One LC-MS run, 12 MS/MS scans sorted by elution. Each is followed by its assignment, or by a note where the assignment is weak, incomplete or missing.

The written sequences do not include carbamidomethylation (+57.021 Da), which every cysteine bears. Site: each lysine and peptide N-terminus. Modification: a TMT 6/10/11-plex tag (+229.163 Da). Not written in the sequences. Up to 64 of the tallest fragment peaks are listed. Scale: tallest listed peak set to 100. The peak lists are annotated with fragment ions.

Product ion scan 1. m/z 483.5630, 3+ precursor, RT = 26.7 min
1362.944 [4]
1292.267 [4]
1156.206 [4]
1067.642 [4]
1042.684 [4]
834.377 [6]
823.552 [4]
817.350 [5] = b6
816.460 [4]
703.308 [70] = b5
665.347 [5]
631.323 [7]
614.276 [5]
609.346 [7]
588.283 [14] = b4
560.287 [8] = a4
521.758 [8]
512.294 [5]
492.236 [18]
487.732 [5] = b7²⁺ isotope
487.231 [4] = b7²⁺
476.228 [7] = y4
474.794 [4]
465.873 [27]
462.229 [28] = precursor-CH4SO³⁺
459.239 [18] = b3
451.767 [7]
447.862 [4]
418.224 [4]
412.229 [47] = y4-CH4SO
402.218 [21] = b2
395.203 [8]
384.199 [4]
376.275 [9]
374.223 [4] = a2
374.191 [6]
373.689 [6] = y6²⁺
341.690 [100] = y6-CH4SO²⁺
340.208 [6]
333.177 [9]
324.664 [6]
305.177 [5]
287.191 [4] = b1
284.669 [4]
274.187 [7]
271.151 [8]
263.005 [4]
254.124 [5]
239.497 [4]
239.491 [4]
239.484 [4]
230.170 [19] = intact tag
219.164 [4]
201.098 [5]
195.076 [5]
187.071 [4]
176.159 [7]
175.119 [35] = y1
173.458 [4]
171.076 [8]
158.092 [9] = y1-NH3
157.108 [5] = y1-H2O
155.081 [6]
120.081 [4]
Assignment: GDGEDNRPGM[+15.9949]R
Est. probability: 0.98
Molecular formula: C53[13C]4H94N19[15N]O22S; Calculated mass: 1447.6677 Da; Intensity explained: 60%; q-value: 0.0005; Source protein: Muskelin (MKLN1, Q9UL63); Neutral mass: 1447.667 Da

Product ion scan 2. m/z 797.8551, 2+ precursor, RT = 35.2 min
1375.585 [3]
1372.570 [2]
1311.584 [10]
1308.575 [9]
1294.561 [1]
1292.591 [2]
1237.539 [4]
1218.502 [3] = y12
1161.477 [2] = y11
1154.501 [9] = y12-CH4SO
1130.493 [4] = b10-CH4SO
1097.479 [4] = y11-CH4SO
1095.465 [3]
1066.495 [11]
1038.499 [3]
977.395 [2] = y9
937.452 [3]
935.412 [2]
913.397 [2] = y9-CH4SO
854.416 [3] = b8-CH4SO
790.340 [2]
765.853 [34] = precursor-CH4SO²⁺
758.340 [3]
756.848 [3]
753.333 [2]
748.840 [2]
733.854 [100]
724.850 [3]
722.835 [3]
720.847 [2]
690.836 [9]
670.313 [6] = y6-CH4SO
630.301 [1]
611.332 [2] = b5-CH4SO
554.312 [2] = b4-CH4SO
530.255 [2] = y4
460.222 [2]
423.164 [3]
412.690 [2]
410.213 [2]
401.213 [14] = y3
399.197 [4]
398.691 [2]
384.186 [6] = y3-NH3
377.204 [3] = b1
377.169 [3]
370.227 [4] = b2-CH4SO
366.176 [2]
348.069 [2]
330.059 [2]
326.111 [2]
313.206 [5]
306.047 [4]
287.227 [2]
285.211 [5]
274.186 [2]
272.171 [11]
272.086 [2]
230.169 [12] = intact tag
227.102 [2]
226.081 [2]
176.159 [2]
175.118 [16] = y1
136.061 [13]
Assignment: M[+15.9949]GPSGGEGM[+15.9949]EPER
Est. probability: 0.90
Molecular formula: C60[13C]4H104N17[15N]O25S2; Calculated mass: 1593.6966 Da; Intensity explained: 33%; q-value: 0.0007; Source protein: LIM and SH3 domain protein 1 (LASP1, Q14847); Neutral mass: 1593.696 Da

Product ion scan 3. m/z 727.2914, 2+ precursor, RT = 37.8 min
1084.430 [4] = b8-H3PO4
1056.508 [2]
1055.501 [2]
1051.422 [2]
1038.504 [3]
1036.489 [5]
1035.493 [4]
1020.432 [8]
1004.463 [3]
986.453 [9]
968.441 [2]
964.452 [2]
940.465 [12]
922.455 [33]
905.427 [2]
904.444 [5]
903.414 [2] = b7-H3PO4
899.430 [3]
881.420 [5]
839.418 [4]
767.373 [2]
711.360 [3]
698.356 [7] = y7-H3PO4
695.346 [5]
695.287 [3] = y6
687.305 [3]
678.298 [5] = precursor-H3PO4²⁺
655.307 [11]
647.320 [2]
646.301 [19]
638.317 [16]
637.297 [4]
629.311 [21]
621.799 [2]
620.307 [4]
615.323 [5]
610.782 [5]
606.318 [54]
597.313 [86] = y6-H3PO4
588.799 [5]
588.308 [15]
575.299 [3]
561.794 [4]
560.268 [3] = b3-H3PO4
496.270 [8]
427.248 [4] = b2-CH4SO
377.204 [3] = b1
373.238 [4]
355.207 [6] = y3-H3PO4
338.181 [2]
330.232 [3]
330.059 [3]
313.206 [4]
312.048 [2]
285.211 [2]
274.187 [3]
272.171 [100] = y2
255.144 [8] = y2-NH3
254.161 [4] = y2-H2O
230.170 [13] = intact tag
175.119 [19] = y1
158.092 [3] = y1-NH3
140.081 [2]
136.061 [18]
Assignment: M[+15.9949]NS[+79.9663]TGGQT[+79.9663]PR
Est. probability: 0.98
Molecular formula: C48[13C]4H91N16[15N]O25P2S; Calculated mass: 1452.5673 Da; Intensity explained: 44%; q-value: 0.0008; Source protein: Protein IWS1 homolog (IWS1, Q96ST2); Neutral mass: 1452.568 Da

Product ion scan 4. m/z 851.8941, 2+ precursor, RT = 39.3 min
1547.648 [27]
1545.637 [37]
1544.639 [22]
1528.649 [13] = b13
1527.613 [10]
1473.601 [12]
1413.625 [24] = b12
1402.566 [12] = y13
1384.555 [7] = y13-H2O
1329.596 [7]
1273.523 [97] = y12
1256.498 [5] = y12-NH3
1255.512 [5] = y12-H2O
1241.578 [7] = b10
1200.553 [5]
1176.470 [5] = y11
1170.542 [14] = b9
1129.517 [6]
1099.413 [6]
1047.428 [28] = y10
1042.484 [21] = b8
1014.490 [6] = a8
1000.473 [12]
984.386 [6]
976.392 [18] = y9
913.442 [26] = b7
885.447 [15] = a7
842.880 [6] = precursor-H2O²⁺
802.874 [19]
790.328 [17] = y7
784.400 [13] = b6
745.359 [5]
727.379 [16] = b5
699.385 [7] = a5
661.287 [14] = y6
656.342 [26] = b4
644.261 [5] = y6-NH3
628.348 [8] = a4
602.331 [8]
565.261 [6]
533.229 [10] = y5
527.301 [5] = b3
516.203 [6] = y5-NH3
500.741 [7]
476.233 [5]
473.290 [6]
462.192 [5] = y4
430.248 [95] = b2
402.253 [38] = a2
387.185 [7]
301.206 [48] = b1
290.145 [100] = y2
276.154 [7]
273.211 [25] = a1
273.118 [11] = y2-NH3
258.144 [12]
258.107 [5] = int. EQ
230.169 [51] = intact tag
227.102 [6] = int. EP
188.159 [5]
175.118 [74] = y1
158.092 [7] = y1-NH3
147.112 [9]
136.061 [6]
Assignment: AEPEAGEEQAGDDR
Est. probability: 0.99
Molecular formula: C65[13C]4H108N19[15N]O30; Calculated mass: 1701.7645 Da; Intensity explained: 78%; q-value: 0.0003; Source protein: Ribosomal RNA processing protein 1 homolog A (RRP1, P56182); Neutral mass: 1701.774 Da

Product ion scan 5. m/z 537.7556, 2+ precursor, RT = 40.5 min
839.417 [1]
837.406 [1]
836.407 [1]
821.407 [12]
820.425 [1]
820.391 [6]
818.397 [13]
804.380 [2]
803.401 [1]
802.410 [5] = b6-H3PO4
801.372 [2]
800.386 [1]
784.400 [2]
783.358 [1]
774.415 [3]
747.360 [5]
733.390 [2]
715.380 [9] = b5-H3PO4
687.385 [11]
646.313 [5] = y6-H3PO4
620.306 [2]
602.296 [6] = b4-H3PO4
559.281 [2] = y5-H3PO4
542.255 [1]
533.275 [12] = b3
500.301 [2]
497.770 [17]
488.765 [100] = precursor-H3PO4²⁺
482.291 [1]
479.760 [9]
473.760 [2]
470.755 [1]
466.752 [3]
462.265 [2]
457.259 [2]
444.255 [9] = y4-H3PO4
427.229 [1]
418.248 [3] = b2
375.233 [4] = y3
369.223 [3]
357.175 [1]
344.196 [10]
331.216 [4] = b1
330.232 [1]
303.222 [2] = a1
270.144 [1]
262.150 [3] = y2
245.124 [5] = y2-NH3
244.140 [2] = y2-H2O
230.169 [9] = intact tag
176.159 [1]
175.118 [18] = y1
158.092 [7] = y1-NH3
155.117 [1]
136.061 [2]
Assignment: TSDS[+79.9663]LSR
Est. probability: 0.75
Alternative assignments: TSDSLS[+79.9663]R, probability 0.25
The peaks do not settle the modification site.
Source protein: Ribosomal protein S6 kinase delta-1 (RPS6KC1, Q96S38); Neutral mass: 1073.497 Da

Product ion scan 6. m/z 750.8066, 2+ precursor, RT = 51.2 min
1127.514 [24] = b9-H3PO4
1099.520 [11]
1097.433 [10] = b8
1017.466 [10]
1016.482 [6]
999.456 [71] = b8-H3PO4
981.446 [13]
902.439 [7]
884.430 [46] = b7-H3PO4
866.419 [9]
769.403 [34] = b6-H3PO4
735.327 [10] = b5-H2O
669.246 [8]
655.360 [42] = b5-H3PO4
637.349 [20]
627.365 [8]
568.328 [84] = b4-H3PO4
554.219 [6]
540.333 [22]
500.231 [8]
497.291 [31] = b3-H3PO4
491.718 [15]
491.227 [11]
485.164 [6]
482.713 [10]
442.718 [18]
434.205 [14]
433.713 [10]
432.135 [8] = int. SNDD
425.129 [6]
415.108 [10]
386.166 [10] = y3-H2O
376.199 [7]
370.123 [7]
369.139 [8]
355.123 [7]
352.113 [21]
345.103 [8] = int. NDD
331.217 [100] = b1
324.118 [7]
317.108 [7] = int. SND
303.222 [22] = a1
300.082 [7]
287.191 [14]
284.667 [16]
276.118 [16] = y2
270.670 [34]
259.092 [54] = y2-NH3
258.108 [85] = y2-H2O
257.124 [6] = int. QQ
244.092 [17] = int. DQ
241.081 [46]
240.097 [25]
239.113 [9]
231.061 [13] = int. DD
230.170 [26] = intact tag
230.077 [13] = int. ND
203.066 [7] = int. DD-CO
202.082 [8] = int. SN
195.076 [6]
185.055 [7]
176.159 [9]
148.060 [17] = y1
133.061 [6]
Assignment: TPS[+79.9663]ASNDDQQE
Est. probability: 0.98
Molecular formula: C53[13C]4H91N15[15N]O29P; Calculated mass: 1499.5980 Da; Intensity explained: 62%; Source protein: Small glutamine-rich tetratricopeptide repeat-containing protein alpha (SGTA, O43765); Neutral mass: 1499.599 Da

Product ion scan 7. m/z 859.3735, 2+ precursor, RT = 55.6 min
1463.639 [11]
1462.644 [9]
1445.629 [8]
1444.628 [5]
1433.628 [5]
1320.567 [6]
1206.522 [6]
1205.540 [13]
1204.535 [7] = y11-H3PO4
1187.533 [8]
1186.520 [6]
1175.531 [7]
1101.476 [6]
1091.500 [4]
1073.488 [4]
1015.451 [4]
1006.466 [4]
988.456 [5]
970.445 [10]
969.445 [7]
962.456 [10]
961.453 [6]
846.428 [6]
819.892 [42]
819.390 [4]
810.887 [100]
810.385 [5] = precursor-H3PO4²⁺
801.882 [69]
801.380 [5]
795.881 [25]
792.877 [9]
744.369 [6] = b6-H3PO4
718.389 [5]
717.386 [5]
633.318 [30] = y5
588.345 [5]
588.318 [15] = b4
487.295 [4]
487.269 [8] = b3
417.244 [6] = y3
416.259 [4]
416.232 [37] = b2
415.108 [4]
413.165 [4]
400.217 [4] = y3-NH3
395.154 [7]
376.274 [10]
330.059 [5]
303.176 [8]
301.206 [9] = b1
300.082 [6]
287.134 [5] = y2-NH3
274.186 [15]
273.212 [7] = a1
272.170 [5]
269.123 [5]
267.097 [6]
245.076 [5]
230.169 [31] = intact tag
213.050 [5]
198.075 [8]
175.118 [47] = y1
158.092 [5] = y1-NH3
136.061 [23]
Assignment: ADATS[+79.9663]SQDSELER
Est. probability: 0.45
Alternative assignments: ADATSS[+79.9663]QDSELER, probability 0.40
The peaks do not settle the modification site.
Source protein: Protein phosphatase EYA3 (EYA3, Q99504); Neutral mass: 1716.732 Da

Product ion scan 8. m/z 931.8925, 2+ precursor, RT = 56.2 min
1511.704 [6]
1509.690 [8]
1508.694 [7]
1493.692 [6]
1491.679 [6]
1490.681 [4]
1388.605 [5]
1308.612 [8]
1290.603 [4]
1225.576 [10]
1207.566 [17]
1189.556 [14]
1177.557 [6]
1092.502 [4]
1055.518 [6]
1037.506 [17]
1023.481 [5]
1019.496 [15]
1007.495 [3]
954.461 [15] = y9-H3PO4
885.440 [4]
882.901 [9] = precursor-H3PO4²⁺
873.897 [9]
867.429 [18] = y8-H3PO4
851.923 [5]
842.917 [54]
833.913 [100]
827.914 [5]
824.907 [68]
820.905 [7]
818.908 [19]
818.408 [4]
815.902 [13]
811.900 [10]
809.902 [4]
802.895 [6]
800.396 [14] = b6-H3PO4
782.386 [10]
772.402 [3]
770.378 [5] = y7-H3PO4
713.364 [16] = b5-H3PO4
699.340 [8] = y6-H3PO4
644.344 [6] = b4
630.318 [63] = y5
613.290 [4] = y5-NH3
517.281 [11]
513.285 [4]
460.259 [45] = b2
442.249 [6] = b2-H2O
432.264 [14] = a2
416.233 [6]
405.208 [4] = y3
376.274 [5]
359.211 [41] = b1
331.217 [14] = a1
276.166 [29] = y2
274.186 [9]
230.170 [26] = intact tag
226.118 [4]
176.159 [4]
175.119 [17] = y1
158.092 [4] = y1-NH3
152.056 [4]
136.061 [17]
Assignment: ETPSS[+79.9663]SPAS[+79.9663]PQETR
Est. probability: 0.85
Alternative assignments: ETPSSS[+79.9663]PAS[+79.9663]PQETR, probability 0.10
The peaks do not settle the modification site.
Molecular formula: C67[13C]4H118N19[15N]O34P2; Calculated mass: 1861.7699 Da; Intensity explained: 40%; Source protein: Sorbin and SH3 domain-containing protein 1 (SORBS1, Q9BX66); Neutral mass: 1861.770 Da

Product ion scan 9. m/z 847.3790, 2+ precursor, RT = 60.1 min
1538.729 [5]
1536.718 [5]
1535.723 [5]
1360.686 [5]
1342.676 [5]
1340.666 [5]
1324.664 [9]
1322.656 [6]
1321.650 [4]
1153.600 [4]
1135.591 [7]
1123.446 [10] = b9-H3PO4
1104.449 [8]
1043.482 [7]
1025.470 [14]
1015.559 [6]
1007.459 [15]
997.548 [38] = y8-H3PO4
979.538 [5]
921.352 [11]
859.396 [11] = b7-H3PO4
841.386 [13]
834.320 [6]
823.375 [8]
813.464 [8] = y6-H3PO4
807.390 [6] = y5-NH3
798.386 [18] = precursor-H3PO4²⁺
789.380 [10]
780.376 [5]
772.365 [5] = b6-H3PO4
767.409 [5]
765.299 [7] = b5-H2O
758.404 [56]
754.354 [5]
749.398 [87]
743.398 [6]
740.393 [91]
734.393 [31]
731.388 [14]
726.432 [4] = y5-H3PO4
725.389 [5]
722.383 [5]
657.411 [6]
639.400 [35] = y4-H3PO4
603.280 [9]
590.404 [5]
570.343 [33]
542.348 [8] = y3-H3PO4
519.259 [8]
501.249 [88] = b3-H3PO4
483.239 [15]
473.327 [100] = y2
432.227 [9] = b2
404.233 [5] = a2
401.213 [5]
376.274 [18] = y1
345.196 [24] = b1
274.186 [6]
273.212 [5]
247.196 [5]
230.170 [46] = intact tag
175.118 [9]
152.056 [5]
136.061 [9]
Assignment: DSS[+79.9663]PSSSPS[+79.9663]PK
Est. probability: 0.85
Alternative assignments: DSS[+79.9663]PSSS[+79.9663]PSPK, probability 0.05; DSSPS[+79.9663]SSPS[+79.9663]PK, probability 0.05
The peaks do not settle the modification site.
Molecular formula: C59[13C]8H112N14[15N]2O30P2; Calculated mass: 1692.7415 Da; Intensity explained: 43%; Source protein: Rab11 family-interacting protein 1 (RAB11FIP1, Q6WKZ4); Neutral mass: 1692.743 Da

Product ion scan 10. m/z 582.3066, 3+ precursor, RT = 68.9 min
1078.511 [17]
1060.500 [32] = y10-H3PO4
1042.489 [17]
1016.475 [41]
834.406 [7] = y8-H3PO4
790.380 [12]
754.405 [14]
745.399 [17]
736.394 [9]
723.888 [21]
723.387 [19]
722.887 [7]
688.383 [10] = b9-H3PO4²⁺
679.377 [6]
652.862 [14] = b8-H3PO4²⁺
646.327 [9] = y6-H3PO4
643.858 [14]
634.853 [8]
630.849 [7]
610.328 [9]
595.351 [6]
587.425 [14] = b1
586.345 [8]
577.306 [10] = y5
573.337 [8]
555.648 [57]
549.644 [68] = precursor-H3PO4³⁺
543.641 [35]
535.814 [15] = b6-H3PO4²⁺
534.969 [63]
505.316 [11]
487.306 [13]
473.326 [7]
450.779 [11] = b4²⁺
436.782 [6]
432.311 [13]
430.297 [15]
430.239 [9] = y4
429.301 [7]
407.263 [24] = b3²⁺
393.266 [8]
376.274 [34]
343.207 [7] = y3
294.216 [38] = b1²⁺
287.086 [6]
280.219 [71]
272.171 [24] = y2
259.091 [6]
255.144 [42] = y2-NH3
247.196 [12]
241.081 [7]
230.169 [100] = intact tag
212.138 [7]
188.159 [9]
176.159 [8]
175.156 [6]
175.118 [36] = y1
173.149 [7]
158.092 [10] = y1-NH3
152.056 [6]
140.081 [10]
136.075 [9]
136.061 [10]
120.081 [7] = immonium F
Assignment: KPESTS[+79.9663]FSAPR
Est. probability: 0.90
Alternative assignments: KPEST[+79.9663]SFSAPR, probability 0.10
The peaks do not settle the modification site.
Molecular formula: C68[13C]8H124N17[15N]2O25P; Calculated mass: 1743.8962 Da; Intensity explained: 42%; Source protein: HAUS augmin-like complex subunit 8 (HAUS8, Q9BT25); Neutral mass: 1743.898 Da

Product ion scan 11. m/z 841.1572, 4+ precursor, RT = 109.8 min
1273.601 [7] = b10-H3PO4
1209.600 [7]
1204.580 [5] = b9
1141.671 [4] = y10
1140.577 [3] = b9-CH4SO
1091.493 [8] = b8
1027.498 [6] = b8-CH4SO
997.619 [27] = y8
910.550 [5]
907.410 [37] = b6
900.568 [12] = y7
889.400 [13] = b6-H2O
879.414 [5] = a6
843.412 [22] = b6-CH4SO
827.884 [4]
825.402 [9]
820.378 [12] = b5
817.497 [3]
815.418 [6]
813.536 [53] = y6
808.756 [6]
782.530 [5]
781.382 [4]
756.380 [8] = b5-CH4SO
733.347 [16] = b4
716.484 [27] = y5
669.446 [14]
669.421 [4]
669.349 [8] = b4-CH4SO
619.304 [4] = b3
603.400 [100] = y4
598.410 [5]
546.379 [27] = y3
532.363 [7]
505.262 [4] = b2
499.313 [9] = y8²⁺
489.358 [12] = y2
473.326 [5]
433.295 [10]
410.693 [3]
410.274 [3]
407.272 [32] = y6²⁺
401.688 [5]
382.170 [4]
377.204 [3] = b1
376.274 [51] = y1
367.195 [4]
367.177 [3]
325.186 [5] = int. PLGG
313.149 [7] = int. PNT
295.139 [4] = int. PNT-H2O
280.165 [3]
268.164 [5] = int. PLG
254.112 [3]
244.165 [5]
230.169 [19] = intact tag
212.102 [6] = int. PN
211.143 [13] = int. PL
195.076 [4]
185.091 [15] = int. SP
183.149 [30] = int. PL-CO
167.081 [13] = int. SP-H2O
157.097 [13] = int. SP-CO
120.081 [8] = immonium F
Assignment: M[+15.9949]QNNSSPSIS[+79.9663]PNTSFTSDGSPSPLGGIK
Est. probability: 0.70
Alternative assignments: M[+15.9949]QNNSSPSISPNTS[+79.9663]FTSDGSPSPLGGIK, probability 0.10; M[+15.9949]QNNSSPSISPNTSFTS[+79.9663]DGSPSPLGGIK, probability 0.05; M[+15.9949]QNNSSPSISPNT[+79.9663]SFTSDGSPSPLGGIK, probability 0.05
The peaks do not settle the modification site.
Source protein: 5'-3' exoribonuclease 2 (XRN2, Q9H0D6); Neutral mass: 3360.600 Da

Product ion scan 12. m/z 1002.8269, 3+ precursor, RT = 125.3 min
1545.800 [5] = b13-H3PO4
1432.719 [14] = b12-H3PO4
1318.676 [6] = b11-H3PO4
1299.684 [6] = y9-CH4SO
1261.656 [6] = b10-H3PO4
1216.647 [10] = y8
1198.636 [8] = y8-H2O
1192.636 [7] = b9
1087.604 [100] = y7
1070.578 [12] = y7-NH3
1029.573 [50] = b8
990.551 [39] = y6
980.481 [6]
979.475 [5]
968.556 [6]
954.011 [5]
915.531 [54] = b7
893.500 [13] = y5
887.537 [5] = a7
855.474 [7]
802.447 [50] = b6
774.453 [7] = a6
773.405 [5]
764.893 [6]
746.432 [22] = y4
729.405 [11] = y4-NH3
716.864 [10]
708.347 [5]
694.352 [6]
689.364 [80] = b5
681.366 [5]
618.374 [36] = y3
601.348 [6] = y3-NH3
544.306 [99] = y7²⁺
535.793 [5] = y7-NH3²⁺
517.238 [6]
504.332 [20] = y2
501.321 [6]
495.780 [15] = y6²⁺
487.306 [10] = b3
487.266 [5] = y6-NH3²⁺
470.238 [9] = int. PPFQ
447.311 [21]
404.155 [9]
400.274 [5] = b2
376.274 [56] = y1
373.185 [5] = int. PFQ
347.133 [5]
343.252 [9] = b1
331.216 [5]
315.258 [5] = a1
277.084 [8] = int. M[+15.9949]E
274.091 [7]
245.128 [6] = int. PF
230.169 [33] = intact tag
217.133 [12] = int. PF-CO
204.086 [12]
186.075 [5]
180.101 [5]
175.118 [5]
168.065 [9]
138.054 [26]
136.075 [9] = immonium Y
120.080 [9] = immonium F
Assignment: LGSSDILNYS[+79.9663]GNLM[+15.9949]EPPFQNQK
Est. probability: 0.99
Molecular formula: C123[13C]8H207N30[15N]2O44PS; Calculated mass: 3005.4611 Da; Intensity explained: 82%; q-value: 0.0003; Source protein: Thioredoxin domain-containing protein 9 (TXNDC9, O14530); Neutral mass: 3005.459 Da

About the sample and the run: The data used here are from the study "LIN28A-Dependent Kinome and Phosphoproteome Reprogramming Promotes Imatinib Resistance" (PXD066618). Sample species: Homo sapiens. The study compares the proteome and phosphoproteome of the K562 chronic myeloid leukemia cell line with an imatinib-resistant derivative (ImR), cultured with or without imatinib, to find mediators of tyrosine kinase inhibitor resistance. Further TMT plexes compare ImR cells with LIN28A shRNA knockdown against scrambled control, and K562 cells overexpressing LIN28A against empty vector. Each run is a high-pH fraction of one multiplexed TMT-11plex pool, so conditions are mixed within each run. Digestion of the proteins employed trypsin. Acquisition details: instrument Q Exactive Plus, fragmentation HCD.